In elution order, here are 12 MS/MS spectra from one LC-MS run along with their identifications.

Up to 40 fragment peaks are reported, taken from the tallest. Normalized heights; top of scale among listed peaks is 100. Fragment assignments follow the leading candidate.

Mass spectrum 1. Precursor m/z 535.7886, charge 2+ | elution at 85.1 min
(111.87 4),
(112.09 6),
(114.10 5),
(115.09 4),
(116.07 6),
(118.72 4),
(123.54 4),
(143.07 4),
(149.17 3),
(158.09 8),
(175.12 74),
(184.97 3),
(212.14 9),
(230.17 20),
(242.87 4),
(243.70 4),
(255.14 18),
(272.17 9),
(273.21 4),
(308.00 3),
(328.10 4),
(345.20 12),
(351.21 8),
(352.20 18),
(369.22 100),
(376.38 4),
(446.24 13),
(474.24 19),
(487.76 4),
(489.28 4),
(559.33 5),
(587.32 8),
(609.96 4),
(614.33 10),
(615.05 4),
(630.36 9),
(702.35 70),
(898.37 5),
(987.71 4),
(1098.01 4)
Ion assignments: 112.09 [imm R-NH3], 158.09 [y1-NH3], 175.12 [y1], 230.17 [whole tag], 255.14 [y2-NH3], 272.17 [y2], 345.20 [b1], 351.21 [y3-H2O], 352.20 [y3-NH3], 369.22 [y3], 446.24 [a2], 474.24 [b2], 559.33 [a3], 587.32 [b3], 702.35 [b4]
Peptide: [+229.1629]-DEIDPPR, 99%
Molecular formula: C43[13C]4H76N11[15N]O16 | Theoretical neutral mass: 1069.5607 Da | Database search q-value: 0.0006 | Order not shown by the fragments: none

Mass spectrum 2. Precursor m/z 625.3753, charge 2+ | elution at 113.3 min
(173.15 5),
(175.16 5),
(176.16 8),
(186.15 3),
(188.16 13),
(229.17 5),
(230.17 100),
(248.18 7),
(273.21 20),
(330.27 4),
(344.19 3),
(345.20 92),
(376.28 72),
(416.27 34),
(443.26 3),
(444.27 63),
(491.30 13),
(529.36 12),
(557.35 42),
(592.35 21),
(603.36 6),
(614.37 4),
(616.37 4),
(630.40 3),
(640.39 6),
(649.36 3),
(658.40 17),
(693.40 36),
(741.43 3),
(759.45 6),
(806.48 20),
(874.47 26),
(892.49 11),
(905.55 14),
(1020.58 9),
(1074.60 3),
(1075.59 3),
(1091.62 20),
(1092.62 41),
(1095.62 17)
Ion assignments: 230.17 [whole tag], 345.20 [b1], 376.28 [y1], 416.27 [a2], 444.27 [b2], 491.30 [y2], 529.36 [a3], 557.35 [b3], 592.35 [y3], 616.37 [precursor-H2O 2+], 630.40 [a4], 640.39 [b4-H2O], 658.40 [b4], 693.40 [y4], 741.43 [b5-H2O], 759.45 [b5], 806.48 [y5], 874.47 [b6], 905.55 [y6]
Peptide: [+229.1629]-DVITTDK[+229.1629], 99%
Molecular formula: C49[13C]8H98N10[15N]2O18 | Theoretical neutral mass: 1248.7331 Da | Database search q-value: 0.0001 | Order not shown by the fragments: none

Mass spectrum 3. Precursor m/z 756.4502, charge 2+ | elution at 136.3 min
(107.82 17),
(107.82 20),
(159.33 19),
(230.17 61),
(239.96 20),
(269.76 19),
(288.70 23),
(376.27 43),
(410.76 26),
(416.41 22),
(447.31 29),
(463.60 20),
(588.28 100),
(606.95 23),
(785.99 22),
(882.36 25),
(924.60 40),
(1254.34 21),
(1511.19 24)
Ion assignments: 230.17 [whole tag], 376.27 [y1], 447.31 [y2], 588.28 [b3], 924.60 [y7]
Peptide: [+229.1629]-ENDPPIAVAK[+229.1629], 90%
Molecular formula: C62[13C]8H116N14[15N]2O20 | Theoretical neutral mass: 1510.8761 Da | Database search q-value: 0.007 | Order not shown by the fragments: E1-D3, P4-V8

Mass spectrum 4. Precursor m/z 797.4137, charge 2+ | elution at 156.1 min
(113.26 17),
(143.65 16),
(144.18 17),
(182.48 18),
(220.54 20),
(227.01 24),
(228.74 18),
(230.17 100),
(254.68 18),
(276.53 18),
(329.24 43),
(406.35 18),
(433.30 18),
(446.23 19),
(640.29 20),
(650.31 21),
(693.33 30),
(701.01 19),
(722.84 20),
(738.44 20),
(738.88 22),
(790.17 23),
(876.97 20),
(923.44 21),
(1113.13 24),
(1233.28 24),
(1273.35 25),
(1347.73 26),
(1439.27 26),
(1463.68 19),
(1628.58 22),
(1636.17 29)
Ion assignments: 230.17 [whole tag], 329.24 [b1], 433.30 [y2], 693.33 [b4], 738.44 [y5]
Peptide: [+229.1629]-VC[+45.9877]SQYAAYGK[+229.1629], 90%
Molecular formula: C65[13C]8H114N14[15N]2O19S2 | Theoretical neutral mass: 1592.8097 Da | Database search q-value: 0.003 | Order not shown by the fragments: C2-Q4, A6-Y8, G9-K10

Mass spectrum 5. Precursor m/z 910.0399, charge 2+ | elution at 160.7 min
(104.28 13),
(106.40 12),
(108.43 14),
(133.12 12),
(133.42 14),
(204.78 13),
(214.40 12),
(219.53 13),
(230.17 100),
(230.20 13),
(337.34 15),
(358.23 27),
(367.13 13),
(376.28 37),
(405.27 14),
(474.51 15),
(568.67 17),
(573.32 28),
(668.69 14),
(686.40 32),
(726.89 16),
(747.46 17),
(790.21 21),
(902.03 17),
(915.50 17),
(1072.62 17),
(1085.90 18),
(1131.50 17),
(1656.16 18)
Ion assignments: 230.17 [whole tag], 358.23 [b1], 376.28 [y1], 573.32 [b3], 686.40 [b4], 747.46 [y5], 1072.62 [b8]
Peptide: [+229.1629]-QSQLATTLASNVK[+229.1629], 90%
Molecular formula: C73[13C]8H141N19[15N]2O25 | Theoretical neutral mass: 1818.0617 Da | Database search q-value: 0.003 | Order not shown by the fragments: S2-Q3, A5-L8, A9-V12

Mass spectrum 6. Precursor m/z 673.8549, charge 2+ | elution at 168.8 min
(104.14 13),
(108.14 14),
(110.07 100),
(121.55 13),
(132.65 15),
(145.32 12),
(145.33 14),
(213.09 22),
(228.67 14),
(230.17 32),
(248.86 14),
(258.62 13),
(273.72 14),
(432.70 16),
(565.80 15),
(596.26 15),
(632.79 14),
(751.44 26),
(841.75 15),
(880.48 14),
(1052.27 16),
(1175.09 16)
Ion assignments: 110.07 [imm H], 213.09 [b2-H2O], 230.17 [whole tag], 596.26 [b5], 751.44 [y4], 880.48 [y5]
Peptide: [+42.0106]-STVHEILC[+45.9877]K[+229.1629], 90%
Molecular formula: C55[13C]4H100N13[15N]O17S2 | Theoretical neutral mass: 1345.6937 Da | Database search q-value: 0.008 | Order not shown by the fragments: S1-H4, I6-K9

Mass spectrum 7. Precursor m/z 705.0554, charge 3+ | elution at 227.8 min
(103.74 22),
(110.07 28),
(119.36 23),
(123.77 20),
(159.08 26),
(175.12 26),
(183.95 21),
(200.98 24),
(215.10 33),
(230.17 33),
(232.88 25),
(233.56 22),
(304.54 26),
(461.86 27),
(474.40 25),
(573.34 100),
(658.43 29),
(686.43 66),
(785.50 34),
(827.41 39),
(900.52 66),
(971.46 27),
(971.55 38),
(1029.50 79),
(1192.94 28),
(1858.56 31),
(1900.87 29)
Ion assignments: 110.07 [imm H], 175.12 [y1], 215.10 [internal VD], 230.17 [whole tag], 573.34 [b3], 658.43 [a4], 686.43 [b4], 785.50 [b5], 827.41 [y7], 900.52 [b6], 971.55 [b7], 1029.50 [y9]
Peptide: [+229.1629]-ITEIVDAITTTAQSHQR, 99%
Molecular formula: C87[13C]4H154N25[15N]O31 | Theoretical neutral mass: 2112.1378 Da | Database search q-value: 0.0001 | Order not shown by the fragments: I1-E3, T11-Q16

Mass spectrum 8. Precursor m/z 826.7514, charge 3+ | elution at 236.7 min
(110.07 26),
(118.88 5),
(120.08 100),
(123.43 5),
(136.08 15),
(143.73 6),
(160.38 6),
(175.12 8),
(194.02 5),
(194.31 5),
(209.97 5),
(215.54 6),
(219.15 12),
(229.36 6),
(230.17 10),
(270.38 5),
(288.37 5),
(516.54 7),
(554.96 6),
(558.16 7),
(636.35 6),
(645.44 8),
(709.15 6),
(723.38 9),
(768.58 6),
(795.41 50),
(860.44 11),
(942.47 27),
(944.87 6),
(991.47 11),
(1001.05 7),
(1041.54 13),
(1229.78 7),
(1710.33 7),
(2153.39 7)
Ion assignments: 110.07 [imm H], 120.08 [imm F], 136.08 [imm Y], 175.12 [y1], 230.17 [whole tag], 636.35 [y5], 723.38 [y6], 795.41 [b5], 860.44 [y7], 942.47 [b6], 991.47 [y8], 1041.54 [b7]
Peptide: [+229.1629]-SIYSDFVFVEAMHSQGYIR, 90%
Molecular formula: C111[13C]4H169N26[15N]O32S | Theoretical neutral mass: 2477.2252 Da | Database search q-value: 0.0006 | Order not shown by the fragments: S1-D5, F8-A11, Q15-I18

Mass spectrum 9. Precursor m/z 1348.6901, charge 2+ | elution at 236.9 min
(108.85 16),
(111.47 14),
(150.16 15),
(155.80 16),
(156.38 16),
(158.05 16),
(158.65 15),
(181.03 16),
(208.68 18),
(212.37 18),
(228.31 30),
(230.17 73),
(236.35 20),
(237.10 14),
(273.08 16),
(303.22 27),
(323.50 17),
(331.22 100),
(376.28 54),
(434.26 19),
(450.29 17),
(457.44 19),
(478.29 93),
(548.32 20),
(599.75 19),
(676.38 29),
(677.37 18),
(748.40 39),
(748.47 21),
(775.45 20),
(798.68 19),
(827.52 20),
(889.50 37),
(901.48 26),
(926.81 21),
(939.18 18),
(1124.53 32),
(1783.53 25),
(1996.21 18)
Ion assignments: 230.17 [whole tag], 303.22 [a1], 331.22 [b1], 376.28 [y1], 450.29 [a2], 478.29 [b2], 548.32 [y3], 676.38 [b4], 677.37 [y4], 748.40 [y5], 775.45 [b5], 889.50 [b6], 1124.53 [y8]
Peptide: [+229.1629]-TFPTVNPSTGEVIC[+45.9877]QVAEGDK[+229.1629], 99%
Molecular formula: C111[13C]8H192N26[15N]2O38S2 | Theoretical neutral mass: 2695.3603 Da | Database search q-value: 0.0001 | Order not shown by the fragments: P3-T4, P7-I13, C14-V16, G19-D20

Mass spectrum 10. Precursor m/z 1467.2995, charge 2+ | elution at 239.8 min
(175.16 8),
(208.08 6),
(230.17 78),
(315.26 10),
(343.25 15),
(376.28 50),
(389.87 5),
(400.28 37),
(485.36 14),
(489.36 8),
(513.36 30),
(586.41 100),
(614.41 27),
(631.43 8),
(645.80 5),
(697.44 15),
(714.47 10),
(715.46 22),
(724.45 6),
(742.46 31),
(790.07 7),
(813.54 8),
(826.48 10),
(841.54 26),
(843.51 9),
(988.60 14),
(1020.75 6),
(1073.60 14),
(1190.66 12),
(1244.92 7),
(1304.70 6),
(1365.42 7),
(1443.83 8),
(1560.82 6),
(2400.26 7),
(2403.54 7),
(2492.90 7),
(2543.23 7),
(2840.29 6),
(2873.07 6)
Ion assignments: 230.17 [whole tag], 315.26 [a1], 343.25 [b1], 376.28 [y1], 400.28 [b2], 485.36 [a3], 489.36 [y2], 513.36 [b3], 586.41 [y3], 614.41 [b4], 697.44 [y4-H2O], 714.47 [a5], 715.46 [y4], 724.45 [b5-H2O], 742.46 [b5], 813.54 [a6], 826.48 [y5-NH3], 841.54 [b6], 843.51 [y5], 988.60 [b7], 1073.60 [y7], 1190.66 [b9], 1304.70 [b10], 1443.83 [y11]
Peptide: [+229.1629]-LGITQVFSDNADLSGITEQEPLK[+229.1629], 99%
Molecular formula: C124[13C]8H215N29[15N]2O43 | Theoretical neutral mass: 2932.5799 Da | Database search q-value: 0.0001 | Order not shown by the fragments: S8-D9, A11-D12, L13-I16, T17-E18

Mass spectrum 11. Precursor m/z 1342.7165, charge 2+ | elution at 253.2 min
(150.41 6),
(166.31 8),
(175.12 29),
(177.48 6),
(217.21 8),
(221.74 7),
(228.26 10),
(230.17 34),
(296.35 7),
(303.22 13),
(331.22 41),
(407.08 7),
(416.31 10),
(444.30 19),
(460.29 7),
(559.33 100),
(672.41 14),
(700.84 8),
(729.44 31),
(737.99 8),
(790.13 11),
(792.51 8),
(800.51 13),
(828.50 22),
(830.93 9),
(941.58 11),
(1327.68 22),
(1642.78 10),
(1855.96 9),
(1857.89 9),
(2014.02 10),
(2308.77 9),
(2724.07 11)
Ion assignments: 175.12 [y1], 230.17 [whole tag], 303.22 [a1], 331.22 [b1], 416.31 [a2], 444.30 [b2], 559.33 [b3], 672.41 [b4], 729.44 [b5], 800.51 [a6], 828.50 [b6], 941.58 [b7], 1327.68 [y12], 1642.78 [y15]
Peptide: [+229.1629]-TIDIGVITAEDALNYGFSGVMLR, 90%
Molecular formula: C117[13C]4H195N28[15N]O37S | Theoretical neutral mass: 2683.4094 Da | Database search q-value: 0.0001 | Order not shown by the fragments: A9-D11, A12-L22

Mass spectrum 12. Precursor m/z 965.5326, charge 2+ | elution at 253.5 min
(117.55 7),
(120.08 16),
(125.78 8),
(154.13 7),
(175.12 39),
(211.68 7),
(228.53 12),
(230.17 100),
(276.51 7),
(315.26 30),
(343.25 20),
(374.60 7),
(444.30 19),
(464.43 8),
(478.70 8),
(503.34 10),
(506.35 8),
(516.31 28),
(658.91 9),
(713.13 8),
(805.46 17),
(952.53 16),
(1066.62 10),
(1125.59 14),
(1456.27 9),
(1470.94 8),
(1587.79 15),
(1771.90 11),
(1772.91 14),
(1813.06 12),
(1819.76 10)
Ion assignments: 120.08 [imm F], 175.12 [y1], 230.17 [whole tag], 315.26 [a1], 343.25 [b1], 444.30 [b2], 516.31 [y4], 805.46 [b5], 952.53 [b6], 1125.59 [y9], 1587.79 [y13]
Peptide: [+229.1629]-ITFVDFIAYDVIER, 90%
Molecular formula: C89[13C]4H141N18[15N]O25 | Theoretical neutral mass: 1929.0451 Da | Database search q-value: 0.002 | Order not shown by the fragments: F3-D5, I7-D10, V11-E13

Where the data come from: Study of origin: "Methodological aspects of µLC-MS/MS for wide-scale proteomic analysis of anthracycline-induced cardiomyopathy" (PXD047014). Organism(s): Oryctolagus cuniculus. The study tests whether microflow LC-MS/MS can replace nanoflow LC-MS/MS for deep TMT-based proteomics, applied to rabbit left ventricular myocardium from severe daunorubicin-induced cardiomyopathy. Three daunorubicin-treated and three saline control rabbits were TMT-labelled, pooled, and analysed after 1D or 2D (high-pH fractionation) separation. LV myocardium lysed in SDC/urea, TCEP/MMTS, acetone precipitation, Lys-C/trypsin digestion, TMT 10-plex labelling and pooling, high-pH reversed-phase fractionation, microflow (HALO C18, 1 mm) or nanoflow LC on Q Exactive Plus, positive mode MS2. Protein cleavage by trypsin. These are HCD spectra.